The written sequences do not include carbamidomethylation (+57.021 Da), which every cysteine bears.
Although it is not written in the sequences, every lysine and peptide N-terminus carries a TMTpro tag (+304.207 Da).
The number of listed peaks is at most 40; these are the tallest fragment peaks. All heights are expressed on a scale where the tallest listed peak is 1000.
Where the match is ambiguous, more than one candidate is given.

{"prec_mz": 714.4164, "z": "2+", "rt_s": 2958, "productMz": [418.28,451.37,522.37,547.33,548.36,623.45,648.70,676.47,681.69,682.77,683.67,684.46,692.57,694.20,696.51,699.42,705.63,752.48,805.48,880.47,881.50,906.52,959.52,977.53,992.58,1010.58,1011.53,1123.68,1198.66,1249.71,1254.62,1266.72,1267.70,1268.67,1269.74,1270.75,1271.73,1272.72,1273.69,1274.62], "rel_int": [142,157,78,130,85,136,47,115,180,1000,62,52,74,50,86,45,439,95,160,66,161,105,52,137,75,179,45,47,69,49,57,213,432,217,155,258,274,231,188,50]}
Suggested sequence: LEEETAK
Confidence: 0.99
Chemical formula: C50[13C]14H108N10[15N]4O21
Share of listed intensity explained: 36%
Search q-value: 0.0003
Protein match: Peptide chain release factor 1-like, mitochondrial (Mtrf1l, Q4V7E5)
Protein positions: 293-299
Taxon: Rattus norvegicus
Observed mass: 1426.818 Da
Marked peaks:
418.28	b1
451.37	y1
522.37	y2
547.33	b2
623.45	y3
676.47	b3
705.63	p-H2O++
752.48	y4
805.48	b4
881.50	y5
906.52	b5
959.52	b6-H2O
977.53	b6
992.58	y6-H2O
1010.58	y6
1011.53	y6 13C

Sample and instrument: Source species: Rattus norvegicus. Recorded for this sample: material: neurointermediate lobe of pituitary; strain: Sprague Dawley; fraction: 12. Protease used: trypsin. Which instrument and fragmentation? Orbitrap Fusion Lumos and CID. MS2 resolution: low (0.5 m/z tolerance).